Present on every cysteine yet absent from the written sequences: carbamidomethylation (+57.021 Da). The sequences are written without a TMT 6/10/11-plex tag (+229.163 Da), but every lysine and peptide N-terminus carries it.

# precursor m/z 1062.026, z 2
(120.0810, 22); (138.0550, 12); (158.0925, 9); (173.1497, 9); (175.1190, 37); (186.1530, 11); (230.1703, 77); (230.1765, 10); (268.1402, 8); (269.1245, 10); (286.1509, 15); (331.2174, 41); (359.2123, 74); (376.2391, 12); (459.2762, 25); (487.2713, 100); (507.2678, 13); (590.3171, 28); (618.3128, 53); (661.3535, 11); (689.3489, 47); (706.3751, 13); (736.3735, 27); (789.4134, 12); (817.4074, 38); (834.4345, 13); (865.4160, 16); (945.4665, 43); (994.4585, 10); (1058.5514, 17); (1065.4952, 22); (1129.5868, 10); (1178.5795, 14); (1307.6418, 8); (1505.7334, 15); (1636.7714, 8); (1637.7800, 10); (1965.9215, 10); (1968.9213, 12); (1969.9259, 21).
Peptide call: EQMAQQLAEETQGFQR [0.99]
Monoisotopic mass: 2122.0316 Da
Intensity explained: 84%
Cleavages seen: 12 of 15
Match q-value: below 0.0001
From protein: Plectin (PLEC, Q15149)
Location: 2488-2503
Precursor neutral mass: 2122.037 Da
Order taken from the database: T11-Q12, G13-Q15
Peak assignments:
- b2, 487.2713
- tag ion, 230.1703
- b1, 359.2123
- b3, 618.3128
- b4, 689.3489
- b6, 945.4665
- a1, 331.2174
- b5, 817.4074
- y1, 175.1190
- a3, 590.3171
- y6, 736.3735
- a2, 459.2762
- y9, 1065.4952
- immonium F, 120.0810
- b7, 1058.5514
- y7, 865.4160
- y2-NH3, 286.1509
- y13, 1505.7334
- y10, 1178.5795
- y4, 507.2678
- a5, 789.4134
- a4, 661.3535
- y8, 994.4585
- b8, 1129.5868
- y14 isotope, 1637.7800
- y1-NH3, 158.0925
- y14, 1636.7714

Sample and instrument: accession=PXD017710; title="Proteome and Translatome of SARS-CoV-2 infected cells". Organism(s): Homo sapiens. Sample details: run type: fraction series; material: cells; fraction: 3. Digestion enzyme: trypsin. For these measurements the instrument was Q Exactive HF and fragmentation was done by HCD.